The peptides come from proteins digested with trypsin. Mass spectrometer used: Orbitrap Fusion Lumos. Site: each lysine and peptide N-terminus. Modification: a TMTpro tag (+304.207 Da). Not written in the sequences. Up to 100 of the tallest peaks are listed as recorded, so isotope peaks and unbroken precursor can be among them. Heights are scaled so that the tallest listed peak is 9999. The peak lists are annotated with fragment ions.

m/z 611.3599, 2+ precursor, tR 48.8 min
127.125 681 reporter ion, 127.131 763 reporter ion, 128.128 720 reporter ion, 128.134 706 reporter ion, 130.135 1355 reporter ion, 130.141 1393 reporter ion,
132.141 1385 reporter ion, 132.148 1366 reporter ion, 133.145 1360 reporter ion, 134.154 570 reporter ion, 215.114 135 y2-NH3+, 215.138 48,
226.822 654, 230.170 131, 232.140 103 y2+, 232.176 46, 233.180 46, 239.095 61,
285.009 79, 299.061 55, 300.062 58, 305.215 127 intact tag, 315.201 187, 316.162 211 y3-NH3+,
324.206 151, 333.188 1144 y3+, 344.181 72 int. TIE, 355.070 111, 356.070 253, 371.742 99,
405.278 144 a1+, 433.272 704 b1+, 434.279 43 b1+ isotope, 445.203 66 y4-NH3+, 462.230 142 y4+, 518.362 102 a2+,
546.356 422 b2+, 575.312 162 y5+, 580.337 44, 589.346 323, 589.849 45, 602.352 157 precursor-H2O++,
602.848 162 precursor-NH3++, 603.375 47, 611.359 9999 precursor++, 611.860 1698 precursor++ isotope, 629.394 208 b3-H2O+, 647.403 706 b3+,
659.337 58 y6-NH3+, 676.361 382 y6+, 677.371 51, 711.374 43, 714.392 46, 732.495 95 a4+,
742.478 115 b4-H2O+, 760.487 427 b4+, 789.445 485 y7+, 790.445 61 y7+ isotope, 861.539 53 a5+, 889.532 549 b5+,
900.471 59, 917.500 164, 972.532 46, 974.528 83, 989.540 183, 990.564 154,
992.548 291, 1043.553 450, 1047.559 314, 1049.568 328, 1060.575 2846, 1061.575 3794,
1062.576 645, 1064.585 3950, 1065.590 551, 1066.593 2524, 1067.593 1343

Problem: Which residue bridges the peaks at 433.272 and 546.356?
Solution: Here the gap is 113.084, a match for leucine or isoleucine (L/I) with its residue mass of 113.084.

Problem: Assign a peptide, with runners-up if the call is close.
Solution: QITIETGR (99%)

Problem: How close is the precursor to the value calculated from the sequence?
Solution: Error +0.3 ppm vs. calculated m/z 611.3597.

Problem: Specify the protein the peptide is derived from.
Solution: Polyribonucleotide nucleotidyltransferase (pnp, Q6MMS2), residues 13 to 20.

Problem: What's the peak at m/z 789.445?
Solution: The peak at m/z 789.445 is the ion y7+, which here means the last 7 residues (ITIETGR), charge 1+.

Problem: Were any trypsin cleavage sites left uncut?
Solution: It has none.